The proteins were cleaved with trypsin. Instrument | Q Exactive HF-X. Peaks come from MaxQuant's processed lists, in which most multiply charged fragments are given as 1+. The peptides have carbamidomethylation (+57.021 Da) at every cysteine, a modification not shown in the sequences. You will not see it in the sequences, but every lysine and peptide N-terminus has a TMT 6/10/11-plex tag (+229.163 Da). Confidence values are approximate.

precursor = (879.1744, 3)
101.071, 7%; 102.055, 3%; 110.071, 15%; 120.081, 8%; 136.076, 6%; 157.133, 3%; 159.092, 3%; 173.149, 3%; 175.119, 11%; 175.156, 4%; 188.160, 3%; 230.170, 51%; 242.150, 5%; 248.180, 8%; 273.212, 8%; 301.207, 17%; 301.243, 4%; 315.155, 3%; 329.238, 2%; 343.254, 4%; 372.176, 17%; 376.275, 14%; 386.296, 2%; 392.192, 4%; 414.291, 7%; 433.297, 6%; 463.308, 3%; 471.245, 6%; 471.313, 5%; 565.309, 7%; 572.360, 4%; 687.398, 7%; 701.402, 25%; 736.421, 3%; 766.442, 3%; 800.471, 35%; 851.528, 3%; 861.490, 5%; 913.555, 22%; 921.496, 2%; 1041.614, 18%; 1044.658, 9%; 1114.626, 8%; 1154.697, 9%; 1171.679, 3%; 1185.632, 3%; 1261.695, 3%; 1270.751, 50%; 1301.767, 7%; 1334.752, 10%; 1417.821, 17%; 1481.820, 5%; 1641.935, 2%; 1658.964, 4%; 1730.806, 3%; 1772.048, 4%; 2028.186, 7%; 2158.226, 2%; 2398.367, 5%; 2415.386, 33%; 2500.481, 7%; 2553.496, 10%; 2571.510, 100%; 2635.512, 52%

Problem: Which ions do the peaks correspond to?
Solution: imm Q at 101.071, imm E at 102.055, imm F at 120.081, tag ion at 230.170, a1 at 273.212, b1 at 301.207, y1 at 376.275, a2 at 386.296, b2 at 414.291, y2 at 433.297, b3 at 471.313, b4 at 572.360, y5-64 at 687.398, b5 at 701.402, b6 at 800.471, b7 at 913.555, b8 at 1041.614, y6-64 at 1044.658, b9 at 1154.697, y8-64 at 1270.751, b10 at 1301.767, y8 at 1334.752, y9-64 at 1417.821, y9 at 1481.820, y11-64 at 1658.964, y12-64 at 1772.048, y16-64 at 2158.226, precursor at 2635.512

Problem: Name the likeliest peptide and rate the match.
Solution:
1. ALGTEVIQLFPEKGNM(ox)GK	99%